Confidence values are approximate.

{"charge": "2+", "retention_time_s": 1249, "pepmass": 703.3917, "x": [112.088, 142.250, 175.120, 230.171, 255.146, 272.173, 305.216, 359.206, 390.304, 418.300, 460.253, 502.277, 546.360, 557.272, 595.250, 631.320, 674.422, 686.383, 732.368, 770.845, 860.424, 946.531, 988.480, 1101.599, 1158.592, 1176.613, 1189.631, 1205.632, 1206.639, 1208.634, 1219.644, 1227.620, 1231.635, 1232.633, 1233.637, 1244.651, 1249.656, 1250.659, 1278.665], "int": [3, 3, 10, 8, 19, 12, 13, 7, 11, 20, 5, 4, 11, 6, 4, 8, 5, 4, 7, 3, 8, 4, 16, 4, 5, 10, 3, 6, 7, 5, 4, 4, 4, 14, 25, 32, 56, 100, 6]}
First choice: [+304.2071]-IQQTGNTSPR
How sure: 99%
Modifications: a TMTpro tag on the N-terminus; Monoisotopic mass: 1404.7646 Da; Mass error: +3.0 ppm; Bonds covered: 8 of 9; Measured neutral mass: 1404.769 Da; Order not fixed by the main ion series: G5-N6
Annotated peaks:
112.088	immonium R-NH3
175.120	y1
255.146	y2-NH3
272.173	y2
305.216	whole tag
359.206	y3
390.304	a1
418.300	b1
460.253	y4
546.360	b2
557.272	y5-NH3
631.320	y6
674.422	b3
732.368	y7
860.424	y8
946.531	b6
988.480	y9

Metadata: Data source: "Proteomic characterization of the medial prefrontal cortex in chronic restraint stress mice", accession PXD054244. The sample material stems from Mus musculus. Sample conditions: material: medial prefrontal cortex. Protease used: trypsin. The spectra were recorded on Orbitrap Fusion Lumos.